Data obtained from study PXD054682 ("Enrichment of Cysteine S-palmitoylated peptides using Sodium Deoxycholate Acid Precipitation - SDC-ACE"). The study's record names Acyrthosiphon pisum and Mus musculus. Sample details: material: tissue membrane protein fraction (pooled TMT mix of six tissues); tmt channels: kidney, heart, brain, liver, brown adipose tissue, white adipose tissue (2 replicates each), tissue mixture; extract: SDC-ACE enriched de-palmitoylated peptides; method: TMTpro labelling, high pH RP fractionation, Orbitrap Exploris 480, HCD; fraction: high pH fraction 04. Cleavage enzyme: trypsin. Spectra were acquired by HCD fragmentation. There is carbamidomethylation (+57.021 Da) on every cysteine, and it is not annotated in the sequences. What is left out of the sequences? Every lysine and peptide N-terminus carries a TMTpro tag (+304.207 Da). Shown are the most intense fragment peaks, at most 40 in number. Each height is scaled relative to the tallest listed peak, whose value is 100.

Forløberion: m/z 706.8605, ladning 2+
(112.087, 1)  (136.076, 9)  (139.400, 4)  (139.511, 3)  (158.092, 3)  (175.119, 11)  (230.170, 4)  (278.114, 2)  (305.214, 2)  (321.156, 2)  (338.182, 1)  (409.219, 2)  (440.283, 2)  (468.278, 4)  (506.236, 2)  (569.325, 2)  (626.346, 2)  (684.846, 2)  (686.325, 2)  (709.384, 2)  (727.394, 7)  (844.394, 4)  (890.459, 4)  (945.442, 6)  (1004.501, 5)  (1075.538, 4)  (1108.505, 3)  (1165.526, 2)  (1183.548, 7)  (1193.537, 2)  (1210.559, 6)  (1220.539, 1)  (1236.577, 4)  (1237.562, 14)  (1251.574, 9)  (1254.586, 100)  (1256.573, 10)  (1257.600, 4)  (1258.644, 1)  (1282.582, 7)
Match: YTGTYNAYR (99%)
Calculated monoisotopic mass: 1411.7057 Da; Mass error: +0.6 ppm; Bond coverage: 8 of 8; Organism: Mus musculus; Stretches of unproven order: none
Assigned peaks: 175.119 -> y1+, 338.182 -> y2+, 409.219 -> y3+, 686.325 -> y5+, 844.394 -> y7+, 945.442 -> y8+, 468.278 -> b1+, 569.325 -> b2+, 626.346 -> b3+, 727.394 -> b4+, 890.459 -> b5+, 1004.501 -> b6+, 1075.538 -> b7+, 158.092 -> y1-NH3+, 321.156 -> y2-NH3+, 506.236 -> y4-NH3+, 709.384 -> b4-H2O+, 440.283 -> a1+, 112.087 -> immonium R-NH3, 136.076 -> immonium Y, 305.214 -> intact tag